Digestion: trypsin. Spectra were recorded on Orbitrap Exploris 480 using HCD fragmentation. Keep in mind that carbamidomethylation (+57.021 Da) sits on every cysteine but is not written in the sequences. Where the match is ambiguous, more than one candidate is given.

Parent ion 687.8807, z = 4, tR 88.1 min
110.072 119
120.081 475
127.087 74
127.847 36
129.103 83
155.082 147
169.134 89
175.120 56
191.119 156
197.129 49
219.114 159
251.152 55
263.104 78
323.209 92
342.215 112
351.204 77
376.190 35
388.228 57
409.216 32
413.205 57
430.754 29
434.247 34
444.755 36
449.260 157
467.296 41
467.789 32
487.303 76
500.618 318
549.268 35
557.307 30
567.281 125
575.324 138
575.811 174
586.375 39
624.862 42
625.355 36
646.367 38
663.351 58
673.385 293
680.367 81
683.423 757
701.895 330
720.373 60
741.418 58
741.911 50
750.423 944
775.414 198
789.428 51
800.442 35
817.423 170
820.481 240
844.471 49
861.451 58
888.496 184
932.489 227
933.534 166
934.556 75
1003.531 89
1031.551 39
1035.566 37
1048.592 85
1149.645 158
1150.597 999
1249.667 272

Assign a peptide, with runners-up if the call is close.
FAATRVEIFDVPGPVTDLHPVVVNR
Reliability: 0.99

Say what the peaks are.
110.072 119 immonium H
120.081 475 immonium F
127.087 74 internal PG-CO
127.847 36 none
129.103 83 none
155.082 147 internal PG
169.134 89 internal VP-CO
175.120 56 y1
191.119 156 a2
197.129 49 internal VP
219.114 159 b2
251.152 55 internal LH
263.104 78 internal FD
323.209 92 none
342.215 112 y6++
351.204 77 internal VPGP
376.190 35 internal IFD
388.228 57 y3
409.216 32 none
413.205 57 internal PVTD
430.754 29 none
434.247 34 none
444.755 36 b8++
449.260 157 y12+++
467.296 41 none
467.789 32 none
487.303 76 y4
500.618 318 y14+++
549.268 35 none
557.307 30 none
567.281 125 b10-NH3++
575.324 138 y10++
575.811 174 none
586.375 39 y5
624.862 42 y11++
625.355 36 none
646.367 38 b6
663.351 58 internal PVTDLH
673.385 293 y12++
680.367 81 none
683.423 757 y6
701.895 330 y13++
720.373 60 none
741.418 58 y14-H2O++
741.911 50 y14-NH3++
750.423 944 y14++
775.414 198 b7
789.428 51 none
800.442 35 b15++
817.423 170 none
820.481 240 y7
844.471 49 none
861.451 58 none
888.496 184 b8
932.489 227 none
933.534 166 none
934.556 75 none
1003.531 89 none
1031.551 39 none
1035.566 37 b9
1048.592 85 y9
1149.645 158 y10
1150.597 999 b10
1249.667 272 b11

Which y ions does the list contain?
y1, y3, y4, y5, y6, y7, y9, y10, y11, y12, y13 and y14.

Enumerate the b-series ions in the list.
b2, b6, b7, b8, b9, b10, b11 and b15.

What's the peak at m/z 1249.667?
m/z 1249.667 is due to b11, that is, the first 11 residues (FAATRVEIFDV), charge 1+.